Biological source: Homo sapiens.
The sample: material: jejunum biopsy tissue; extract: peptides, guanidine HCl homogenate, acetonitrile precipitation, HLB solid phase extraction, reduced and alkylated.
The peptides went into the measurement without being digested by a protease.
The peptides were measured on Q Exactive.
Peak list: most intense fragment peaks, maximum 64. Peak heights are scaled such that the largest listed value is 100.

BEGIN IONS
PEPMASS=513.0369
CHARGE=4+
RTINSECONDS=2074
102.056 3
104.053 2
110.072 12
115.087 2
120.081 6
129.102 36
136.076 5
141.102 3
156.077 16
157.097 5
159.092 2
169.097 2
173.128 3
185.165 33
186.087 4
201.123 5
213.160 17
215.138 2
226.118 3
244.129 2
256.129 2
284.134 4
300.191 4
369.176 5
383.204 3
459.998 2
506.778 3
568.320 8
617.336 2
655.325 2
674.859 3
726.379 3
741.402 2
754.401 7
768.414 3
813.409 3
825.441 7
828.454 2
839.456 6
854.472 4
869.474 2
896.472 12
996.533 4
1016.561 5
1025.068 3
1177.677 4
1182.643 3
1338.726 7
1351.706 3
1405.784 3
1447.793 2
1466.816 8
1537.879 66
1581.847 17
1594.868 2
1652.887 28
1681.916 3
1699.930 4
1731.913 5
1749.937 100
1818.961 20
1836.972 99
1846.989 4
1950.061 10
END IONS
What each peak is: 156.077 y1 +H, 284.134 y3 +GA, 383.204 y4 +V, 568.320 y6 +GK, 754.401 y7 +W, 825.441 y8 +A, 896.472 y9 +A, 1338.726 y13, 1466.816 y14 +K, 1581.847 y15 +D, 1652.887 y16 +A, 1749.937 y17 +P, 1836.972 y18 +S, 459.998 y18^4+, 1950.061 y19 +L, 213.160 b2 +VL, 300.191 b3 +S, 741.402 b14^2+, 1731.913 y17-H2O, 1818.961 y18-H2O, 185.165 a2, 1025.068 precursor^2+, 129.102 int VG-CO, 141.102 int PA-CO, 157.097 int VG, 169.097 int PA, 173.128 int LS-CO, 201.123 int LS, 244.129 int DK, 256.129 int SPA, 110.072 Imm-H, 159.092 Imm-W
Candidate sequences: {"VLSPADKTNVKAAWGKVGAH": "secure"}
Molecular formula: C92H149N27O26 | Monoisotopic mass: 2048.1167 Da | Precursor error: +0.9 ppm | Bond coverage: 14 of 19 | From protein: Hemoglobin subunit alpha (HBA1, P69905) | Position in protein: 2-21 | Protein's organism: Homo sapiens | Observed mass: 2048.118 Da | Residues the ladder does not order: T8-K11, G15-K16, G18-A19